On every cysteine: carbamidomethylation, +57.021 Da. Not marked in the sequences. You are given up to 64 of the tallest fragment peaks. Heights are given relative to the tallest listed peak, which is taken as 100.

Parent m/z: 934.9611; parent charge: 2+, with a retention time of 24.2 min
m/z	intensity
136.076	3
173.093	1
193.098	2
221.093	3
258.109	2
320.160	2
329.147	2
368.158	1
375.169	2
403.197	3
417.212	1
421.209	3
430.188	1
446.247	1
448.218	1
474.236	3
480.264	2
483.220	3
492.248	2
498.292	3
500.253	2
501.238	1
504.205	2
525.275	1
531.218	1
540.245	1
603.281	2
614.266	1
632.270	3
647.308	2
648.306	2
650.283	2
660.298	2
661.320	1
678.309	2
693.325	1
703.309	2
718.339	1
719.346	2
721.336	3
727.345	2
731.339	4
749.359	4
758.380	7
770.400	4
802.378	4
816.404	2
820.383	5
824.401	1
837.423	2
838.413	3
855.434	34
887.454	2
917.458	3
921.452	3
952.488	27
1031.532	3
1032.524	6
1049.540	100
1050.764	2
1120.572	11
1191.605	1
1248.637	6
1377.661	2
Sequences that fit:
1) GYVTAEGAAPPPPQNNASK - confident
Modifications: none | Chemical formula: C81H125N23O28 | Theoretical neutral mass: 1867.9064 Da | Explained intensity: 80% | Stretches of unproven order: G1-Y2, Q14-K19
Peak assignments: 136.076 immonium Y | 173.093 int TA | 193.098 a2 | 221.093 b2 | 258.109 int AEG | 320.160 b3 | 329.147 int AEGA | 403.197 b4-H2O | 421.209 b4 | 474.236 b5-H2O | 492.248 b5 | 525.275 y10²⁺ | 603.281 b6-H2O | 660.298 b7-H2O | 661.320 y6 | 678.309 b7 | 731.339 b8-H2O | 749.359 b8 | 758.380 y7 | 802.378 b9-H2O | 816.404 y17-NH3²⁺ | 820.383 b9 | 837.423 y8-H2O | 838.413 y8-NH3 | 855.434 y8 | 952.488 y9 | 1031.532 y10-H2O | 1032.524 y10-NH3 | 1049.540 y10 | 1120.572 y11 | 1191.605 y12 | 1248.637 y13 | 1377.661 y14

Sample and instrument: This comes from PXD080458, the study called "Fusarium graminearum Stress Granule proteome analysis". Origin (species): Fusarium graminearum. Conditions of this sample: extract: stress granule-enriched fraction. The proteins underwent trypsin digestion. Note that the instrument was Q Exactive.